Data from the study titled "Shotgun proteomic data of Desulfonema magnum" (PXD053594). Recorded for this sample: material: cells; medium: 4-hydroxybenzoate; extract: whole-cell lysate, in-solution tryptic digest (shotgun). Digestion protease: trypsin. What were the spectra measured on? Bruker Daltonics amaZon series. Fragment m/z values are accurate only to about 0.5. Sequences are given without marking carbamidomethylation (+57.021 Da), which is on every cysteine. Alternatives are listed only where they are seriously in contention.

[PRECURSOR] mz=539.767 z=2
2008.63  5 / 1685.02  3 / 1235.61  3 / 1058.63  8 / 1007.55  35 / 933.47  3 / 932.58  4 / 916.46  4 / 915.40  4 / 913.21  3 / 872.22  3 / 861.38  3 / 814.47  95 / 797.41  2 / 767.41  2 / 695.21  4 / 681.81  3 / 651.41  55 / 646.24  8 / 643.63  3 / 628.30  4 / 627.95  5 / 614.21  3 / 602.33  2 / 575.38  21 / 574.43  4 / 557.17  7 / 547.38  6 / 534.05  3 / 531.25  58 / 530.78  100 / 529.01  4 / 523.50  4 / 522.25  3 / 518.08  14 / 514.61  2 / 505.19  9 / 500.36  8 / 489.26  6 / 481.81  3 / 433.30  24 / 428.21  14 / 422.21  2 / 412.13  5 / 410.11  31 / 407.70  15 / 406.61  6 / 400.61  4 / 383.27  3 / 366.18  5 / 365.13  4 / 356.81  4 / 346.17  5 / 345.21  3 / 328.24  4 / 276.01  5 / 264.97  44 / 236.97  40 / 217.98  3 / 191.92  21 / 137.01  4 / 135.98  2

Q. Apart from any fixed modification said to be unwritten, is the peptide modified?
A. No modifications to list.

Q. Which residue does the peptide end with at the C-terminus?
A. The residue is lysine (K).

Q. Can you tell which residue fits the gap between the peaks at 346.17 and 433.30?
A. That is a gap of 87.13, so it matches serine (S) (residue mass 87.03).

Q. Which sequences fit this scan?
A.
  YTYFASQAK [secure, 99%]

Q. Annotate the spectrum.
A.
- prec-H2O++, 530.78
- y7, 814.47
- y6, 651.41
- b2, 264.97
- a2, 236.97
- b3-H2O, 410.11
- y4, 433.30
- b4, 575.38
- y7++, 407.70
- b3, 428.21
- b5, 646.24
- b4-H2O, 557.17
- a4, 547.38
- y3, 346.17
- y3-H2O, 328.24
- b5-H2O, 628.30
- b8, 932.58
- b7, 861.38
- y7-NH3, 797.41

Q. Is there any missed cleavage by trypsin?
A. No.

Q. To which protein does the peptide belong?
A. Rubrerythrin (rbr2, A0A975BWH1), residues 27 to 35.

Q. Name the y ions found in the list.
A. y3, y4, y6 and y7.

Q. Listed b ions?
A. b2, b3, b4, b5, b7 and b8.